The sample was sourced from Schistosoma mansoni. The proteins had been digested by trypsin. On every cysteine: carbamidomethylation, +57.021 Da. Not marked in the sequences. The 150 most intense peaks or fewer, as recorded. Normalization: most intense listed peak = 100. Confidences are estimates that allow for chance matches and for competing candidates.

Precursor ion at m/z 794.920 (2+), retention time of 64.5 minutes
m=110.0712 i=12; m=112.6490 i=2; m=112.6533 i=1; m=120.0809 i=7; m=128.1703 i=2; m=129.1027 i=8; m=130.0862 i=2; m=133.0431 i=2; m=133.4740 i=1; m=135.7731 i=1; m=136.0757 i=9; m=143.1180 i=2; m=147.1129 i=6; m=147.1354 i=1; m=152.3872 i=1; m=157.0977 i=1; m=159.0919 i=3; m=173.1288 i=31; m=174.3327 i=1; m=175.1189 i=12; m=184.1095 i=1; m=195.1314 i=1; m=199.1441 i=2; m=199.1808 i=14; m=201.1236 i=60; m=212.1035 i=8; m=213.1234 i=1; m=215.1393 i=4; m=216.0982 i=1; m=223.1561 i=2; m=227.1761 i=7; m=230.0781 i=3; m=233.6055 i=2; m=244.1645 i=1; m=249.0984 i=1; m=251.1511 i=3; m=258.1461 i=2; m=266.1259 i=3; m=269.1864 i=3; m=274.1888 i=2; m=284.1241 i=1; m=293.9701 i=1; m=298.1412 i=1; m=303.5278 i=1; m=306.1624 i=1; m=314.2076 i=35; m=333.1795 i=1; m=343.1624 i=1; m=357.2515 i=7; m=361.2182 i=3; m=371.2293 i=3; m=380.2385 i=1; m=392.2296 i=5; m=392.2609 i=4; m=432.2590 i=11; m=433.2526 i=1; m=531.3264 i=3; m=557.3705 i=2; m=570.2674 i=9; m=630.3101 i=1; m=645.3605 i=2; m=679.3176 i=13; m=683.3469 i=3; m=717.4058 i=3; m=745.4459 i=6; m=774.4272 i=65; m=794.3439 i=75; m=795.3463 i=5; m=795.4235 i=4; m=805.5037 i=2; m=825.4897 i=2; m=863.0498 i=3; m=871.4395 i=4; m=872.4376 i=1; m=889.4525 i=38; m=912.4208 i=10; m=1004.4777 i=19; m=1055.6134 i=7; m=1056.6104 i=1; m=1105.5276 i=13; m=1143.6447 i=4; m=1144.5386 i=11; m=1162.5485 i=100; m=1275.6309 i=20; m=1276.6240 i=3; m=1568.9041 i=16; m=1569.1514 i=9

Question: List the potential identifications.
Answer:
#1 SILIGTDN[+0.9840]GWVASVR (almost certain)

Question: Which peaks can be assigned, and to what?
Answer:
mz,ion
159.0919,imm W
173.1288,a2
175.1189,y1
199.1808,IL-CO internal
201.1236,b2
227.1761,IL internal
258.1461,VAS internal
274.1888,y2
314.2076,b3
361.2182,y3
432.2590,y4
531.3264,y5
717.4058,y6
774.4272,y7
871.4395,y8-H2O
872.4376,y8-H2O isotope
889.4525,y8
1004.4777,y9
1105.5276,y10
1144.5386,y11-H2O
1162.5485,y11
1275.6309,y12
1276.6240,y12 isotope

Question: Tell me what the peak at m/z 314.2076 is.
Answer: The peak at m/z 314.2076 is assigned to b3, which represents the first 3 residues (SIL), charge 1+.

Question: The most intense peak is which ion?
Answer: m/z 1162.5485 is identified as y11, representing the last 11 residues (GTDNGWVASVR), charge 1+.